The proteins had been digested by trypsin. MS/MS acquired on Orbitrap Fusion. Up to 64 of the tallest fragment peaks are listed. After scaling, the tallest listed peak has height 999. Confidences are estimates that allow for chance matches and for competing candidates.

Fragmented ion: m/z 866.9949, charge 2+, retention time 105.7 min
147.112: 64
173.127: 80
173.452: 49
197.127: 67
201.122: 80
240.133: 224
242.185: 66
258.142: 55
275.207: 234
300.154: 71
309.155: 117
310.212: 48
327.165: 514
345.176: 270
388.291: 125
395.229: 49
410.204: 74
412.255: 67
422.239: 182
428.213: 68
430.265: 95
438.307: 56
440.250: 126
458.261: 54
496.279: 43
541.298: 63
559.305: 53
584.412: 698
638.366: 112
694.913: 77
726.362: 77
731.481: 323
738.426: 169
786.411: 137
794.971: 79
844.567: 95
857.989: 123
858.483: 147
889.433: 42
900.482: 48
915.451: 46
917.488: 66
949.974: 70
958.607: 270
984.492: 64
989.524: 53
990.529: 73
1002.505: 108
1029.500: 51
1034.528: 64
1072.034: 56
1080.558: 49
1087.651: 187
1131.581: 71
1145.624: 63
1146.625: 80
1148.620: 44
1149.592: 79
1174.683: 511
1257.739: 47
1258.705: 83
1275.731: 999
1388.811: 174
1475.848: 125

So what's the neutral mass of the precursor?
1731.975 Da, i.e. (m/z − 1.00728) × 2.

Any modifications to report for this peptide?
No.

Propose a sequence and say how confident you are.
GSLSITSENIFPVIKK, probability 99%

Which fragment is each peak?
{"147.112": "y_1", "173.127": "internal SL-28", "197.127": "internal PV", "201.122": "internal SL", "240.133": "b_3-18", "242.185": "internal IK", "258.142": "b_3", "275.207": "y_2", "310.212": "internal PVI", "327.165": "b_4-18", "345.176": "b_4", "388.291": "y_3", "430.265": "a_5", "438.307": "internal PVIK", "440.250": "b_5-18", "458.261": "b_5", "541.298": "b_6-18", "559.305": "b_6", "584.412": "y_5", "638.366": "y_11^2", "694.913": "y_12^2", "731.481": "y_6", "738.426": "y_13^2", "794.971": "y_14^2", "844.567": "y_7", "857.989": "prec-18^2", "858.483": "prec-17^2", "889.433": "b_9", "958.607": "y_8", "984.492": "b_10-18", "1002.505": "b_10", "1087.651": "y_9", "1131.581": "b_11-18", "1149.592": "b_11", "1174.683": "y_10", "1257.739": "y_11-18", "1258.705": "y_11-17", "1275.731": "y_11", "1388.811": "y_12", "1475.848": "y_13"}

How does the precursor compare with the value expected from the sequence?
The m/z calculates to 866.9958, so the error is -1.1 ppm.

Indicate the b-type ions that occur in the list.
b3, b4, b5, b6, b9, b10 and b11.